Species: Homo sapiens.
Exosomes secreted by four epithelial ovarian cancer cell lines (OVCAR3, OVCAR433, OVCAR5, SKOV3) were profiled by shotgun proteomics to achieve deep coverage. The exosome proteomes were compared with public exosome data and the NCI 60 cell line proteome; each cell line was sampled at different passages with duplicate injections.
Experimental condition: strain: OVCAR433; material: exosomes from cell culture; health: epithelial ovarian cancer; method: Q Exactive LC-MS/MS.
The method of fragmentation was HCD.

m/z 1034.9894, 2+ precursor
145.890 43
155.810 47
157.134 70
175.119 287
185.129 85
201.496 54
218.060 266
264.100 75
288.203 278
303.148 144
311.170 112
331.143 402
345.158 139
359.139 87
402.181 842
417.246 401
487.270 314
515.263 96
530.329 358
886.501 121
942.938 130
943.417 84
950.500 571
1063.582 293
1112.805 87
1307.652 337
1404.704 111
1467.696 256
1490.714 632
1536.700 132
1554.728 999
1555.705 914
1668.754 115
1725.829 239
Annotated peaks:
y1	175.119
y2	288.203
y3	417.246
y4	530.329
y8	950.500
y9	1063.582
y11	1307.652
y12	1467.696
y13	1554.728
y16(2+)	942.938
b2	185.129
b3	345.158
b4	402.181
b5	515.263
y8-CH4SO	886.501
y13-CH4SO	1490.714
y13-H2O	1536.700
a2	157.134
a5	487.270
int. C[+57.0215]G	218.060
int. IC[+57.0215]G	331.143
Hits:
#1 AIC[+57.0215]GISC[+57.0215]DELSSM[+15.9949]VLELR (prob. 99%)
Modified residues: carbamidomethylation on C3, carbamidomethylation on C7 and oxidation on M13; Elemental formula: C84H145N23O31S3; Precursor mass error: +0.2 ppm; Intensity explained: 77%; Neutral mass: 2067.964 Da